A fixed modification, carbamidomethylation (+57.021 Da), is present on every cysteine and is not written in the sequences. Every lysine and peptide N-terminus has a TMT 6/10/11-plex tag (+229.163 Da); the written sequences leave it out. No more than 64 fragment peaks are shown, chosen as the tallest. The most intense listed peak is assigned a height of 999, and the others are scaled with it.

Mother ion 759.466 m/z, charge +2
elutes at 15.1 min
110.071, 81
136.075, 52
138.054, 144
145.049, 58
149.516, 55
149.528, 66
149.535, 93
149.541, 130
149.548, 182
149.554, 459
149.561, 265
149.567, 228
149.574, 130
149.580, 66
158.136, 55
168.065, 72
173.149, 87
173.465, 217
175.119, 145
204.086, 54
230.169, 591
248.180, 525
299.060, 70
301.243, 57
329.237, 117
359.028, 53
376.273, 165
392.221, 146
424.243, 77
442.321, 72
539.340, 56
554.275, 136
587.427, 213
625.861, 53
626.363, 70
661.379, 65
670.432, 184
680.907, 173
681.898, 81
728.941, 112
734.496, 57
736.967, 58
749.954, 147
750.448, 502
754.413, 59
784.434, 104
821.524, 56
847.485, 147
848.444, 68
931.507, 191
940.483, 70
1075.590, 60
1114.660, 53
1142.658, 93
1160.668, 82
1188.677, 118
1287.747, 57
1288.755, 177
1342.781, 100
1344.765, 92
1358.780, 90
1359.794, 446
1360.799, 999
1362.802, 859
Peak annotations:
376.273 → y1 +K
539.340 → y2 +Y
626.363 → y3 +S
784.434 → y5 +SA
931.507 → y6 +F
587.427 → b1 +K
734.496 → b2 +F
821.524 → b3 +S
1142.658 → b6 +ASY
1114.660 → a6
136.075 → imm(Y)
230.169 → intact tag
Potential peptides:
- KFSASYK: very likely, 90%
Modifications: only the fixed ones; Explained intensity: 16%; Protein's organism: Chaetomium thermophilum; Order not fixed by the main ion series: none

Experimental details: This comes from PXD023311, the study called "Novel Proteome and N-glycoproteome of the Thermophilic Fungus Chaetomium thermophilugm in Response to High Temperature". Sample organism: Thermochaetoides thermophila. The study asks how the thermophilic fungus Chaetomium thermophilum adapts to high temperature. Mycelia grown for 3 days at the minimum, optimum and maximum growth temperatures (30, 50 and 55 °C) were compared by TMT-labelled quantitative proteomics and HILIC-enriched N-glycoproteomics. Recorded for this sample: strain: CGMCC 3.17990; material: mycelium; medium: CCM medium; time: 3 days growth; temperature: 30, 50 and 55 °C mixed in one TMT set; fraction: 14. Peptides were generated by digestion with trypsin. Precursors were fragmented using HCD; instrument: Q Exactive Plus.